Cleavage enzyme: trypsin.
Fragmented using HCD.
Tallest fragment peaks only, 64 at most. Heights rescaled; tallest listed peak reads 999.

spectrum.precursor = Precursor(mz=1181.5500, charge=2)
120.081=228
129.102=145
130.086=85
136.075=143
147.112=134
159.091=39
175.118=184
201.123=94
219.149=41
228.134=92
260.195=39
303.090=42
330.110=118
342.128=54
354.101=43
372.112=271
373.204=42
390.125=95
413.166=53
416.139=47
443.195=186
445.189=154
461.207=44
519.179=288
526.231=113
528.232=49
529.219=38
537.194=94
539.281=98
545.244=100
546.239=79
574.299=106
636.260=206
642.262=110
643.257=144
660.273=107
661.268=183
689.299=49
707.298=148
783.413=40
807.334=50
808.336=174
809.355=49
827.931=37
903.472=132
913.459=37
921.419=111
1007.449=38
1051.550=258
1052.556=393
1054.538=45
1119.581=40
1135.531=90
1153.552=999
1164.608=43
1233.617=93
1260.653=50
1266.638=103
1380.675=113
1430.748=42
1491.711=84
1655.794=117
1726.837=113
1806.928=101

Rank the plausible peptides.
(+43.01)-DSGSFVAFQNIPGSELMSSFAK 99%

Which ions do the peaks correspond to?
147.11  y1
539.28  y5
783.41  y7
1153.55  y11
1266.64  y12
1380.68  y13
1655.79  y15
1726.84  y16
913.46  y17++
303.09  b3
390.13  b4
537.19  b5
636.26  b6
707.30  b7
129.10  y1-H2O
130.09  y1-NH3
201.12  y2-NH3
1135.53  y11-H2O
1491.71  y14-NH3
372.11  b4-H2O
519.18  b5-H2O
228.13  int(NI)
461.21  int(SELM)
120.08  imm F

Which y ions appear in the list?
y1, y5, y7, y11, y12, y13, y15, y16 and y17.